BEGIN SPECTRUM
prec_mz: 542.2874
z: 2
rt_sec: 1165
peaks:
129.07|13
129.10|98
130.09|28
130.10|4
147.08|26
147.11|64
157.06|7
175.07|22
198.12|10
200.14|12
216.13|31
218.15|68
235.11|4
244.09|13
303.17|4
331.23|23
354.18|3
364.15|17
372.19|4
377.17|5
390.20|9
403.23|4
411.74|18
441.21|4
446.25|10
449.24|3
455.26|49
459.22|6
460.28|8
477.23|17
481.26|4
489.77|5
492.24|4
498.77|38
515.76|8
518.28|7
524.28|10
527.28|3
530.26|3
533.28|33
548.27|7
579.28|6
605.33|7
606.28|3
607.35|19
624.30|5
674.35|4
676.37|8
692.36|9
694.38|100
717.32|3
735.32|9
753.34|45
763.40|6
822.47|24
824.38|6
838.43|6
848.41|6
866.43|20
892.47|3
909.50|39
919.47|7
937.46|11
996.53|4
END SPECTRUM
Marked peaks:
* 147.11 = y1+ +K
* 218.15 = y2+ +A
* 331.23 = y3+ +I
* 460.28 = y4+ +E
* 607.35 = y5+ +F
* 694.38 = y6+ +S
* 822.47 = y7+ +K
* 411.74 = y7++
* 909.50 = y8+ +S
* 455.26 = y8++
* 996.53 = y9+ +S
* 498.77 = y9++
* 175.07 = b2+ +SS
* 390.20 = b4+ +SK
* 477.23 = b5+ +S
* 624.30 = b6+ +F
* 753.34 = b7+ +E
* 377.17 = b7++
* 866.43 = b8+ +I
* 937.46 = b9+ +A
* 129.10 = y1-H2O+
* 130.09 = y1-NH3+
* 200.14 = y2-H2O+
* 676.37 = y6-H2O+
* 403.23 = y7-NH3++
* 892.47 = y8-NH3+
* 446.25 = y8-H2O++
* 489.77 = y9-H2O++
* 157.06 = b2-H2O+
* 244.09 = b3-H2O+
* 372.19 = b4-H2O+
* 459.22 = b5-H2O+
* 606.28 = b6-H2O+
* 848.41 = b8-H2O+
* 147.08 = a2+
* 838.43 = a8+
* 533.28 = parent-H2O++
* 198.12 = int. SK-H2O
* 216.13 = int. SK
* 235.11 = int. SF
* 303.17 = int. SSK
* 364.15 = int. SFE
* 492.24 = int. KSFE
* 130.10 = y1-H2O+ 13C
Candidates:
  SSSKSFEIAK - high, 99%
Modifications: none; Precursor mass error: -0.5 ppm; Explained intensity: 88%; Bond coverage: 9 of 9

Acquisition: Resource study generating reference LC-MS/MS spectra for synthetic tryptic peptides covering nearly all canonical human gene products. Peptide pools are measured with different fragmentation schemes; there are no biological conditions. Sample conditions: run type: standard. Fragmented by HCD. Source: synthetic peptides.